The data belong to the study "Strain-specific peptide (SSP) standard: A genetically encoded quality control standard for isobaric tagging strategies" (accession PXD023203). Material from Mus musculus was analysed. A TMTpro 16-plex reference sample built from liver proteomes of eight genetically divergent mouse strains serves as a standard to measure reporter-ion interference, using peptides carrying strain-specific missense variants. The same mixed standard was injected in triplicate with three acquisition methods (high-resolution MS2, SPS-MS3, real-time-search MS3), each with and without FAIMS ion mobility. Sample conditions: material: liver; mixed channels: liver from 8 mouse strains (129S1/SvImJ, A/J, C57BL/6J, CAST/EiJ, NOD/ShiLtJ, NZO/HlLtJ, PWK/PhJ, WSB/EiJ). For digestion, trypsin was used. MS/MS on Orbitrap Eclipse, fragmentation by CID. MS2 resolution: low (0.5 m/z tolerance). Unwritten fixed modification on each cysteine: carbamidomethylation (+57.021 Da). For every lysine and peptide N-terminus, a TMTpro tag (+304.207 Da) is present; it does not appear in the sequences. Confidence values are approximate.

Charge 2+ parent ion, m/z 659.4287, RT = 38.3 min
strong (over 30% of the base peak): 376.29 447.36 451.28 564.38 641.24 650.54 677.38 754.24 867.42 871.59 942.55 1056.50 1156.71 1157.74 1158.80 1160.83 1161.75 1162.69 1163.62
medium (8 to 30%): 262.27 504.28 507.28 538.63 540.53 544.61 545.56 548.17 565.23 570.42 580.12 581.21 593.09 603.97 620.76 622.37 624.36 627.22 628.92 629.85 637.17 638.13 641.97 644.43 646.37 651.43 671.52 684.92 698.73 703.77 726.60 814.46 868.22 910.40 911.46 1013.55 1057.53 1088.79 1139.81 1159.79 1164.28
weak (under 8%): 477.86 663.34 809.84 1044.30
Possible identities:
1. AAGHLLK - high
Elemental formula: C48[13C]14H106N12[15N]4O14
Monoisotopic mass: 1316.8426 Da
Intensity explained: 39%
Measured neutral mass: 1316.843 Da
Stretches of unproven order: none
Marked peaks: 451.28 [y1]; 650.54 [parent-H2O^2]; 564.38 [y2]; 867.42 [b6]; 641.24 [b4]; 871.59 [y5]; 942.55 [y6]; 447.36 [b2]; 754.24 [b5]; 376.29 [b1]; 677.38 [y3]; 565.23 [y2 M+1]; 814.46 [y4]; 504.28 [b3]